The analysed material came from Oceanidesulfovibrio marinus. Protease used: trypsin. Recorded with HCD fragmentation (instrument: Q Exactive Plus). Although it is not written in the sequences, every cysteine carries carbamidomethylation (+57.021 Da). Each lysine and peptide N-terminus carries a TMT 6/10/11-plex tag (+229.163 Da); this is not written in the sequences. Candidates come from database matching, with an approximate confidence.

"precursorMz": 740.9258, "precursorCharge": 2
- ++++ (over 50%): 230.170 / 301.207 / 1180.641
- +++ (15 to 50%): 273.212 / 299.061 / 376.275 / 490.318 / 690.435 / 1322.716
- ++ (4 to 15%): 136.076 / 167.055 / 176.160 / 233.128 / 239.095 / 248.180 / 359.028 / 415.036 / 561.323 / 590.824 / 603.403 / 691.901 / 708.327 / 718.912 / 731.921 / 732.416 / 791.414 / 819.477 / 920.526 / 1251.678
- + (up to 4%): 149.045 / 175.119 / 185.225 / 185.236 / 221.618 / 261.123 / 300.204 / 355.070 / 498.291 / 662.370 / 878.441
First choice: APYTESINK
Assignment confidence: 99%
PTMs: only the fixed ones
Molecular formula: C61[13C]8H111N13[15N]2O20
Error: +2.1 ppm
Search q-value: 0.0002
Taxon: Oceanidesulfovibrio marinus
Fragment annotation: 136.076 -> imm(Y), 230.170 -> intact tag, 233.128 -> internal PY-CO, 261.123 -> internal PY, 273.212 -> a1, 301.207 -> b1, 376.275 -> y1, 490.318 -> y2, 561.323 -> b3, 590.824 -> y8++, 603.403 -> y3, 662.370 -> b4, 690.435 -> y4, 731.921 -> precursor-H2O++, 732.416 -> precursor-NH3++, 791.414 -> b5, 819.477 -> y5, 878.441 -> b6, 920.526 -> y6, 1180.641 -> y8